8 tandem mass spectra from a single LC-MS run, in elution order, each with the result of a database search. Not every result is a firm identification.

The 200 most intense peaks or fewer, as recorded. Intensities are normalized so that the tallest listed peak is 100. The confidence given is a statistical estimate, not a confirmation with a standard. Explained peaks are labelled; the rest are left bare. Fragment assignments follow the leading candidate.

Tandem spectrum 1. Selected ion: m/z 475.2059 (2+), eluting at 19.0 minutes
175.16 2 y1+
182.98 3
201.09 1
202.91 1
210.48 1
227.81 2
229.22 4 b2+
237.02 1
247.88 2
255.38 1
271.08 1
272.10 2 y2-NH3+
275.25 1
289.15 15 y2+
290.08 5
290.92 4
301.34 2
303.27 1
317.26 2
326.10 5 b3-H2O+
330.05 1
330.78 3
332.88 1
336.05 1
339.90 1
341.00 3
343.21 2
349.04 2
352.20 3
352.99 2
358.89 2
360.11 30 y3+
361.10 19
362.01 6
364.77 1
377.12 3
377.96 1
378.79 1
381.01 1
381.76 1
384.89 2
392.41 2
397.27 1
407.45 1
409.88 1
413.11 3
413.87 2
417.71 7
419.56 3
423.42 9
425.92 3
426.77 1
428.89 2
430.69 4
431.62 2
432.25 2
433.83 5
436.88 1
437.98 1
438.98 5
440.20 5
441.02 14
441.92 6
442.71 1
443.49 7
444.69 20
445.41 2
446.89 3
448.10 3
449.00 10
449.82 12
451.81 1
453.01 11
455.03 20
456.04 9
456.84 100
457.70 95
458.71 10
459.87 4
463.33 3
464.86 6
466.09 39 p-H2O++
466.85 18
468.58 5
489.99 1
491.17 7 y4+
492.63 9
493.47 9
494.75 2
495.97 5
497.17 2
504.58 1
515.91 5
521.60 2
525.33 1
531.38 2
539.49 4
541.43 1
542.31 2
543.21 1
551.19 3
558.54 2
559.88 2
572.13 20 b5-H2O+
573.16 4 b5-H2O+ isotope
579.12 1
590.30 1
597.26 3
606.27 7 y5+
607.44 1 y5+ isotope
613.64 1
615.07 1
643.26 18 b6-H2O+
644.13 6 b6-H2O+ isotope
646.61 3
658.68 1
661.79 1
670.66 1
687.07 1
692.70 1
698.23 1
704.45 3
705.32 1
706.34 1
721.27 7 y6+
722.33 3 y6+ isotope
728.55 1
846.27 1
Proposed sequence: EVDDMANR (highly likely, 90%)
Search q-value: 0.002

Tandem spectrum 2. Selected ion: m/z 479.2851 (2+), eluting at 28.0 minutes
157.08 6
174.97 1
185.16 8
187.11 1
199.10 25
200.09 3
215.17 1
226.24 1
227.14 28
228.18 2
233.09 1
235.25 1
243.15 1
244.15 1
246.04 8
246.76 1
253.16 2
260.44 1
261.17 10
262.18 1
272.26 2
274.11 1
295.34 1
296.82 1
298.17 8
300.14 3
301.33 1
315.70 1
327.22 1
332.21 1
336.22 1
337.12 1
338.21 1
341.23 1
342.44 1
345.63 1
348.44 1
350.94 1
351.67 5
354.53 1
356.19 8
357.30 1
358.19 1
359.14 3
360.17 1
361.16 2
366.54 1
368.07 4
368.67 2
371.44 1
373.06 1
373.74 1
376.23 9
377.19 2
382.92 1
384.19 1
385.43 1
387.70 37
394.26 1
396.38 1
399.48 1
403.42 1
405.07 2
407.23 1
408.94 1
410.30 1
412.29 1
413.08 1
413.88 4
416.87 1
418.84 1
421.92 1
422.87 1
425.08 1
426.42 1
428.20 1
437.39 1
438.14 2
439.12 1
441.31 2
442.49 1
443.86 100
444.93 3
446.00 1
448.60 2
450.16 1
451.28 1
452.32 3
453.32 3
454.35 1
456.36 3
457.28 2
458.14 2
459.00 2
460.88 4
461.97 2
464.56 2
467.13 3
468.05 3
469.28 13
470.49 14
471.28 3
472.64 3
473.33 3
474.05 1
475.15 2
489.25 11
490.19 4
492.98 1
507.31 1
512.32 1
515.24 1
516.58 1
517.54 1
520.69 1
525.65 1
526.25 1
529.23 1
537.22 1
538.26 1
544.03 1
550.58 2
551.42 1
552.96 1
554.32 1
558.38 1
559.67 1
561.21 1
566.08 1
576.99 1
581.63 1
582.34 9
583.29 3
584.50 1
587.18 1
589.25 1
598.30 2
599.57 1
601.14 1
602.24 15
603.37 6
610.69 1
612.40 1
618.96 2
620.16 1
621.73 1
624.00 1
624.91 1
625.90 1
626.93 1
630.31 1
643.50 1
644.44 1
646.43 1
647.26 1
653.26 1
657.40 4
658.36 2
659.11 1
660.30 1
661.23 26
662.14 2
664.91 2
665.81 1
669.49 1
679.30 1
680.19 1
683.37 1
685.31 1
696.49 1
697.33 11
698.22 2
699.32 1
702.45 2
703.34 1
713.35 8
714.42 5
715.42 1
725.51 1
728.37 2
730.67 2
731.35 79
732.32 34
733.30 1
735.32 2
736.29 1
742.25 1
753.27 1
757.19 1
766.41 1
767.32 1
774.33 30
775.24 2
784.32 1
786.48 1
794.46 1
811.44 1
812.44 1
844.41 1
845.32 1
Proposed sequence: no peptide assigned

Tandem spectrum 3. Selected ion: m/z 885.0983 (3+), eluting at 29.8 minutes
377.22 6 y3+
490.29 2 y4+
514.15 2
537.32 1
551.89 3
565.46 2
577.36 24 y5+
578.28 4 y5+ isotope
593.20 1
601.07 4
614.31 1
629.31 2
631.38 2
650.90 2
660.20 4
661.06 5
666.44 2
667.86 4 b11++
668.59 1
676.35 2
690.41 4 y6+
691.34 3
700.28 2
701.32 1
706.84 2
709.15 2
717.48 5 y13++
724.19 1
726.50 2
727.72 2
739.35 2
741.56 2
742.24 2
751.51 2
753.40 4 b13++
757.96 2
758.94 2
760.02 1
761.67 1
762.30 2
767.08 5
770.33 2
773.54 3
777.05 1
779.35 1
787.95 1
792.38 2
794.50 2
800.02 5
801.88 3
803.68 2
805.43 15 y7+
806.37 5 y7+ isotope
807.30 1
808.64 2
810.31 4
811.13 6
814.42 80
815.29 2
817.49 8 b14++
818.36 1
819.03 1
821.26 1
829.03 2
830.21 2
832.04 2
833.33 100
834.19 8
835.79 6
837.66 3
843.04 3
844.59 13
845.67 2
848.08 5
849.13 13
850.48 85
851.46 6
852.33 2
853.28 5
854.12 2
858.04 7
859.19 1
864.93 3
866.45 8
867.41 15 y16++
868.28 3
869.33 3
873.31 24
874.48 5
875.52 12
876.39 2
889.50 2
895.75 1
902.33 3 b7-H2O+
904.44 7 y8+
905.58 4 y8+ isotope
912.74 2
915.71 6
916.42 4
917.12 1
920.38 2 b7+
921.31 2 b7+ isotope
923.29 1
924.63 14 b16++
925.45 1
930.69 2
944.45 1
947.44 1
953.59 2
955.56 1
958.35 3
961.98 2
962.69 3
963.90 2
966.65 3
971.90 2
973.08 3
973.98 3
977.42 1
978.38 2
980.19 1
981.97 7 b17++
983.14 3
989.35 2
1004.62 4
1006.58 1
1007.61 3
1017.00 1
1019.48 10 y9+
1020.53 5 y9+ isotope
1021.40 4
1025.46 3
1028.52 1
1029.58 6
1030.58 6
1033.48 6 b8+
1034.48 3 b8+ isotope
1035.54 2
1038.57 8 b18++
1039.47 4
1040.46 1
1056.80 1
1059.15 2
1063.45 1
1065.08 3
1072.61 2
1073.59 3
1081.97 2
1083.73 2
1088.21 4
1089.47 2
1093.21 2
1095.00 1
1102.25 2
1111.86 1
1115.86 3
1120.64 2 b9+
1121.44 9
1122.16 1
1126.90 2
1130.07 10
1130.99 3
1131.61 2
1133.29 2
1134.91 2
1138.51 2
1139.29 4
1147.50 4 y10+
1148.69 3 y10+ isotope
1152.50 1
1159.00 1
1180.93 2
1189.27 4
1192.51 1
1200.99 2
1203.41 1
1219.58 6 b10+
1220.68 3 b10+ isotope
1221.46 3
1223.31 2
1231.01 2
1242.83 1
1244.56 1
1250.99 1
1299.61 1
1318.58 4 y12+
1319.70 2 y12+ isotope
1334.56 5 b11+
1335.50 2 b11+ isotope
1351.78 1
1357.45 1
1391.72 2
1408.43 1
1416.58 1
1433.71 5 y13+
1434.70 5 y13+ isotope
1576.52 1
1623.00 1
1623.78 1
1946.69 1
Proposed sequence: YEVQRDELSVDGNQDVDISITTR as its M+1 isotope (highly likely, 90%)

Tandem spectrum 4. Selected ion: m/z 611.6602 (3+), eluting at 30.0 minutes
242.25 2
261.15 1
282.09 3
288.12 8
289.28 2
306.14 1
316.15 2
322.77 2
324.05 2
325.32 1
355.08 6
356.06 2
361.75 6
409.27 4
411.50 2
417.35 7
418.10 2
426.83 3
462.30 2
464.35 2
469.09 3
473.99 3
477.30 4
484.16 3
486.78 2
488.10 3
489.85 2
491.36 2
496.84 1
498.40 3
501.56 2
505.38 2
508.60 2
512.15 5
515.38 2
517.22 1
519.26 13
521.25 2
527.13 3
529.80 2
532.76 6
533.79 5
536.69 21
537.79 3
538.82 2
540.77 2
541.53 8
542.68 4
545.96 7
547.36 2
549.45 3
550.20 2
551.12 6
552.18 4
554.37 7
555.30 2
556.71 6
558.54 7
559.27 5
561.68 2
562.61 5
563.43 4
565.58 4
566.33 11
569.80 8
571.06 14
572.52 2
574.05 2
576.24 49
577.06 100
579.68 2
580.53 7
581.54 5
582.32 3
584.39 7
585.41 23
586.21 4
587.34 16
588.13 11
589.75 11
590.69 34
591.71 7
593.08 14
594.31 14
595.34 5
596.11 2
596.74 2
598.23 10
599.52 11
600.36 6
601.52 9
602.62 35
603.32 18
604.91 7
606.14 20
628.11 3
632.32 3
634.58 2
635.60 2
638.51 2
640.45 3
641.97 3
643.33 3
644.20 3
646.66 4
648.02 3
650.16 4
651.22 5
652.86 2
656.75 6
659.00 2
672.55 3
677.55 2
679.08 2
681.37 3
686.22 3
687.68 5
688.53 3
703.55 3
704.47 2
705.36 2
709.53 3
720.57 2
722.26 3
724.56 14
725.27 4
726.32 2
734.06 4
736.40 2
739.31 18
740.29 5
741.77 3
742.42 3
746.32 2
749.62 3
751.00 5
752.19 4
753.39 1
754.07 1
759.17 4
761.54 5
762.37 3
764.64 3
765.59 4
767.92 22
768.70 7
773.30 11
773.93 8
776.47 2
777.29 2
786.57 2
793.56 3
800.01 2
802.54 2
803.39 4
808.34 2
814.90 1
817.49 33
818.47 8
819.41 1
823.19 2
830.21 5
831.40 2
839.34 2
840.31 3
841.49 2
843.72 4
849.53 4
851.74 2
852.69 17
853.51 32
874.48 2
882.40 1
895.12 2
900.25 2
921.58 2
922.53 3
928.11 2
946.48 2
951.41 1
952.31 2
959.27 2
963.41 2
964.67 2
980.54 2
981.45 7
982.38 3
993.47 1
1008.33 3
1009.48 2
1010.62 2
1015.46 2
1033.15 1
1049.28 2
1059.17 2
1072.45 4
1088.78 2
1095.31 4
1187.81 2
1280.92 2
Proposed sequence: unknown

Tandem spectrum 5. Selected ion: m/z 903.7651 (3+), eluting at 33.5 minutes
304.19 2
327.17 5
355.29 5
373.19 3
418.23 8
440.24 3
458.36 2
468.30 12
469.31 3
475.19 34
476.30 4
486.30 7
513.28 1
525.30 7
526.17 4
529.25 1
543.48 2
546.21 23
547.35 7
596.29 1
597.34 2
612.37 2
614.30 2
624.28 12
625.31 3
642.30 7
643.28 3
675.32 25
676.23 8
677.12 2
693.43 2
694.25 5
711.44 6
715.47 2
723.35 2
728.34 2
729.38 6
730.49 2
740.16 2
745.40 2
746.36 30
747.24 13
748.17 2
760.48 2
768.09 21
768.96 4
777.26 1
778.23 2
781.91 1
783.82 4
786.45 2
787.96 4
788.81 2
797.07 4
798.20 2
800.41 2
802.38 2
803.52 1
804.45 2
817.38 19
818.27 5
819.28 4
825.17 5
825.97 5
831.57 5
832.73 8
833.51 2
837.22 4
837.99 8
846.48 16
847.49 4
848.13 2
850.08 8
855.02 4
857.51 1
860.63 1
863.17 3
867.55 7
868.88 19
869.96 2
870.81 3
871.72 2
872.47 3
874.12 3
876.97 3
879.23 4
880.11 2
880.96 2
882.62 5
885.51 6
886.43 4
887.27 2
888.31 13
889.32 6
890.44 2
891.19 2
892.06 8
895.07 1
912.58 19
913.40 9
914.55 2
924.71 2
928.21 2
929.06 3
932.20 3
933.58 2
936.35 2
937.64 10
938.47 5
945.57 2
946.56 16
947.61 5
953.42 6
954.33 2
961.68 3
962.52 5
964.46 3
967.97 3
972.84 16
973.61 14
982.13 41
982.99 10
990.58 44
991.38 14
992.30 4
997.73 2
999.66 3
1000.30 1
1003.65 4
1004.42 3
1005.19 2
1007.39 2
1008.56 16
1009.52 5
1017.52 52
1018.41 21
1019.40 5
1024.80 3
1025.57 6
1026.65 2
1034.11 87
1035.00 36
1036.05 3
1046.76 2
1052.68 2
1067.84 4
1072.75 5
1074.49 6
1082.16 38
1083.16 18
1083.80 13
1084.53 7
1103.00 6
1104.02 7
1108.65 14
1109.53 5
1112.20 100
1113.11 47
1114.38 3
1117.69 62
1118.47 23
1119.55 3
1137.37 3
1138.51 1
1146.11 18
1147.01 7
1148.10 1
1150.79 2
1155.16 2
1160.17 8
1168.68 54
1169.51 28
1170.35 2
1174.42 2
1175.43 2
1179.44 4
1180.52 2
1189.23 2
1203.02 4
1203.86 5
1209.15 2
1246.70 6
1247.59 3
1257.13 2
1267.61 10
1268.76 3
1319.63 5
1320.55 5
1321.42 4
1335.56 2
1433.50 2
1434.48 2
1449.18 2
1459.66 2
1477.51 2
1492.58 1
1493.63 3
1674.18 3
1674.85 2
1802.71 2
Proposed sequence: unknown

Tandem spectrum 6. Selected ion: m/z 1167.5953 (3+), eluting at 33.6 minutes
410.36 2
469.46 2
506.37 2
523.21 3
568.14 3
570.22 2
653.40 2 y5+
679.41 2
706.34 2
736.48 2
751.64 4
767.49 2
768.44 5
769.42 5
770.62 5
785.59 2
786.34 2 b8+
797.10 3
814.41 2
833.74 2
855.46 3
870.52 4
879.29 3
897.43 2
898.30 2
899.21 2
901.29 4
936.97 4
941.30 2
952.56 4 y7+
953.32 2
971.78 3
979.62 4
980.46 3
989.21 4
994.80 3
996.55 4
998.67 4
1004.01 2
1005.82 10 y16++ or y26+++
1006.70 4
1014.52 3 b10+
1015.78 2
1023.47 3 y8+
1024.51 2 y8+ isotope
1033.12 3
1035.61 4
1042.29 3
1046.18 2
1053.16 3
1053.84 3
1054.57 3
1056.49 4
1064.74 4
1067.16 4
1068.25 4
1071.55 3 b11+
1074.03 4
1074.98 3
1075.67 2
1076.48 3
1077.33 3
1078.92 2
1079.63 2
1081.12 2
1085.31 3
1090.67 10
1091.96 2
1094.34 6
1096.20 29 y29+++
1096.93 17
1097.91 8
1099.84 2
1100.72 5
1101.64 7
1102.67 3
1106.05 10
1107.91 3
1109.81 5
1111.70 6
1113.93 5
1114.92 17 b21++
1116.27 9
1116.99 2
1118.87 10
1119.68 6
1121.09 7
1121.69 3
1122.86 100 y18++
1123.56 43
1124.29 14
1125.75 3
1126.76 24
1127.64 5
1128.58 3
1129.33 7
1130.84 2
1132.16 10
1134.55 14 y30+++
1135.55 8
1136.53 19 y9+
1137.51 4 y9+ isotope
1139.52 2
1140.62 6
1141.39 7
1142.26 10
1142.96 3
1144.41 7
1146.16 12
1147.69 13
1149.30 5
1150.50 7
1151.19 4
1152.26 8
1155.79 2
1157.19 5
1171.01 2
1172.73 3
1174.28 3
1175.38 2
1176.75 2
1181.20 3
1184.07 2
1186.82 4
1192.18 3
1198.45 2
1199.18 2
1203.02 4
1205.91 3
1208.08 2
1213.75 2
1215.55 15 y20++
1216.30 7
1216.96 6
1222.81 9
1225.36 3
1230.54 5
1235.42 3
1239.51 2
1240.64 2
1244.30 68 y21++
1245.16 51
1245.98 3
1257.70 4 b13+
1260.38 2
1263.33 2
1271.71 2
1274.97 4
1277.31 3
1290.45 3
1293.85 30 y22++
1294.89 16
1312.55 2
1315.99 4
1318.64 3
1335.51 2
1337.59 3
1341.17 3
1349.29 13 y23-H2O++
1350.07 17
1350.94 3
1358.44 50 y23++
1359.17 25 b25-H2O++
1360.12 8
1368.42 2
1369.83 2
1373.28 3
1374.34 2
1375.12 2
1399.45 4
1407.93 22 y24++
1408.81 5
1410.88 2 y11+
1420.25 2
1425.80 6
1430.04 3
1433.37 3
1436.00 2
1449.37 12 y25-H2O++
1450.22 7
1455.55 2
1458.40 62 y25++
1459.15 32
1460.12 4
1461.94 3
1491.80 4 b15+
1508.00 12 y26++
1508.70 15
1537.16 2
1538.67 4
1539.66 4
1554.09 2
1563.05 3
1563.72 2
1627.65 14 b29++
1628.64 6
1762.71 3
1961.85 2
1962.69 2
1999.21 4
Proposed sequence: VDGNTVTVEVGSVPHPMLEEHHIAWIYLETK (almost certain, 99%)
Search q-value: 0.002

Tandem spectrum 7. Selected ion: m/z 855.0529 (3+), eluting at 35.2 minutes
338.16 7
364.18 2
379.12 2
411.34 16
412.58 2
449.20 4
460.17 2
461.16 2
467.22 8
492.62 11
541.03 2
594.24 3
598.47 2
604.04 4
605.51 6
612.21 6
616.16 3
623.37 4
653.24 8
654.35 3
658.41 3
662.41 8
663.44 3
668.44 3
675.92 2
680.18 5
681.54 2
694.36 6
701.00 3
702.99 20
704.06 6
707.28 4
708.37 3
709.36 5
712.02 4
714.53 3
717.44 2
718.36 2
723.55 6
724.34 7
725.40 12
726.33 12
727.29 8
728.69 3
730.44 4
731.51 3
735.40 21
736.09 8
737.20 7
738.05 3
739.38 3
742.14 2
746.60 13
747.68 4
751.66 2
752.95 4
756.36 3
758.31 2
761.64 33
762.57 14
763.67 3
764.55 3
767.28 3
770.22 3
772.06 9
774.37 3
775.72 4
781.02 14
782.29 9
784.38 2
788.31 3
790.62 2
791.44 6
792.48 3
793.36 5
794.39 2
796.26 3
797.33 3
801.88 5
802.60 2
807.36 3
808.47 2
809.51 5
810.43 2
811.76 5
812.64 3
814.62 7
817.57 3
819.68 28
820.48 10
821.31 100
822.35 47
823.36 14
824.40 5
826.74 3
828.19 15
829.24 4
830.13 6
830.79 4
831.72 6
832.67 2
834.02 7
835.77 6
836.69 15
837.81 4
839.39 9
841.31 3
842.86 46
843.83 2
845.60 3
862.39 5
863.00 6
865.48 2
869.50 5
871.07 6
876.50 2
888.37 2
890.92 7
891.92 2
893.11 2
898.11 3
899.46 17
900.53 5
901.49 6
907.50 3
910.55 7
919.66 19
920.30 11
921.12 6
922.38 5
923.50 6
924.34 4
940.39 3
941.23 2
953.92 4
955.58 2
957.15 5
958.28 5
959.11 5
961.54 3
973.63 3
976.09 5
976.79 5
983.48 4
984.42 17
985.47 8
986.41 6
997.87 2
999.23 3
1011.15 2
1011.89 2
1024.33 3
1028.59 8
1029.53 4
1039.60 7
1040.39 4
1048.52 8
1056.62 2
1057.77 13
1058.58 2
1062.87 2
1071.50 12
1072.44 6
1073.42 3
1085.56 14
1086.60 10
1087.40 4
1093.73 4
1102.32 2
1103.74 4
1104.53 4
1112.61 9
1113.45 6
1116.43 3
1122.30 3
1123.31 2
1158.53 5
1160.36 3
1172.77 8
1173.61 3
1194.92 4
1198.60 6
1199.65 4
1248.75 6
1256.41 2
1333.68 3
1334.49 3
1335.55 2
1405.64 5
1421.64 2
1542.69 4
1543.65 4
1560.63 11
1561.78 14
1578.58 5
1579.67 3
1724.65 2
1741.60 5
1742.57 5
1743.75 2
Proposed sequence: not identified

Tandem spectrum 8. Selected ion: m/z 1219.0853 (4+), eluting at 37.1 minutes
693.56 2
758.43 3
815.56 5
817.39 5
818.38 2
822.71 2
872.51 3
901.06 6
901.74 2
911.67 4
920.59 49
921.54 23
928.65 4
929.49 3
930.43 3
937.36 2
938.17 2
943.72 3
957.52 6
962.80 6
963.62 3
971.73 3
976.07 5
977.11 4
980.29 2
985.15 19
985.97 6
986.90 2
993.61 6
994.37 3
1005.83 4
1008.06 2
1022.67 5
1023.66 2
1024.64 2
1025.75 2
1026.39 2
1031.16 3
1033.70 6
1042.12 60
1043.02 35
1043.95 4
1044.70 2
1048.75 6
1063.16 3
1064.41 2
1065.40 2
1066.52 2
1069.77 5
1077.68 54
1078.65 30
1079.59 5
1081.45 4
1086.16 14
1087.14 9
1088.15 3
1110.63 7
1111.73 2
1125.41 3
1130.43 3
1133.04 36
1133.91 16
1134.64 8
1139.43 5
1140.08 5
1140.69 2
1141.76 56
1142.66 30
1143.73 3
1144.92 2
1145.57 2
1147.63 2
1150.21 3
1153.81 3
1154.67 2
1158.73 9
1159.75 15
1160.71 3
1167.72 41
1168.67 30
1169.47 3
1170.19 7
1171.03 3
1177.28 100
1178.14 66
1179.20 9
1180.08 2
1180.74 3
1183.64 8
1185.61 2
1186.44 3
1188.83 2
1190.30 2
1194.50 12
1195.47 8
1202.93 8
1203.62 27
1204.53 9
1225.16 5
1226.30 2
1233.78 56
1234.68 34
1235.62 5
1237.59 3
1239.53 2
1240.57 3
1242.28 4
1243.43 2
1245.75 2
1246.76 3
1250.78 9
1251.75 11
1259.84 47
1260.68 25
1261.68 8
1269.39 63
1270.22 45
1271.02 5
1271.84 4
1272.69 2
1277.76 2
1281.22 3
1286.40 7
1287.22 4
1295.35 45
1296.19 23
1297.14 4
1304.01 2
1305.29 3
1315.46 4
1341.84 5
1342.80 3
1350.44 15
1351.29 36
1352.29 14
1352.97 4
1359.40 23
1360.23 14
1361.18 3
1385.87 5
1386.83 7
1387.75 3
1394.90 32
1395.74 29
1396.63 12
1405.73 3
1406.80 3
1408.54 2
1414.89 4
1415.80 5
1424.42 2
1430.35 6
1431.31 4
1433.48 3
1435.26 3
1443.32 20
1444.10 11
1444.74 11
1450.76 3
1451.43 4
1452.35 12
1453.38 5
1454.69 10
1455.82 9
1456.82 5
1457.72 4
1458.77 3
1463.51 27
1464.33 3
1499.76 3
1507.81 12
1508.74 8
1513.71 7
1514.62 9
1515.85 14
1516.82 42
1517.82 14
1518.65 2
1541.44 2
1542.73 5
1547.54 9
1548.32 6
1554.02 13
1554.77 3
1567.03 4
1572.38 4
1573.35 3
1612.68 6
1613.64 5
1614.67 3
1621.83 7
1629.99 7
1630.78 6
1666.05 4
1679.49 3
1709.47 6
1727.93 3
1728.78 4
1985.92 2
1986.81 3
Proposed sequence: no reliable match

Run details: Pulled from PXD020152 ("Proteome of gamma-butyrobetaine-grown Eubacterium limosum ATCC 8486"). The sample is from Eubacterium limosum. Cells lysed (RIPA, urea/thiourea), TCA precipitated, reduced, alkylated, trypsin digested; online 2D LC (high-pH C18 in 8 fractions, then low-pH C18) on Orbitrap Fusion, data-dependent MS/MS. Experimental condition: strain: ATCC 8486; genome: CP019962.1; material: cells; treatment: gamma-butyrobetaine as growth substrate; dose: 50 mM; medium: defined anaerobic low salt medium. Digestion of the proteins employed trypsin. Instrument used: Orbitrap Fusion. Fragment tolerance: 0.5 m/z.